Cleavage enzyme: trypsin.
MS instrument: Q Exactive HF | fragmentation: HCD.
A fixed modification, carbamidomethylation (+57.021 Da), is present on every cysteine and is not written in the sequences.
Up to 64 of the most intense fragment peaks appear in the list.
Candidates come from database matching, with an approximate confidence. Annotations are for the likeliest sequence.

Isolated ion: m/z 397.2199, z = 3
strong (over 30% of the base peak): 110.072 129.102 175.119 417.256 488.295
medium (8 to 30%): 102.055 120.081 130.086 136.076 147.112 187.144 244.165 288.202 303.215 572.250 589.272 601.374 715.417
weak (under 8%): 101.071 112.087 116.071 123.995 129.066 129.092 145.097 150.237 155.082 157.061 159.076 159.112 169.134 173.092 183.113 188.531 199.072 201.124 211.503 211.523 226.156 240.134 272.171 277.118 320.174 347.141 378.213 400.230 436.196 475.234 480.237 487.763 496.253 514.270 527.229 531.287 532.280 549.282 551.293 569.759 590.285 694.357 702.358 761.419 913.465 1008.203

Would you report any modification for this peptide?
Modifications to report: none.

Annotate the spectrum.
175.12: y1, 303.22: y2, 417.26: y3, 488.30: y4, 601.37: y5, 715.42: y6, 531.29: y9++, 475.23: b4, 589.27: b5, 702.36: b6, 400.23: y3-NH3, 572.25: b5-NH3, 112.09: imm. R-NH3

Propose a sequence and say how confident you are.
KCSVNLANKR [very high]

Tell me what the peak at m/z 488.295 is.
Assignment for m/z 488.295: y4, i.e. the last 4 residues (ANKR), charge 1+.

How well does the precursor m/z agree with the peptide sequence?
The expected m/z is 397.2205, making the error -1.6 ppm.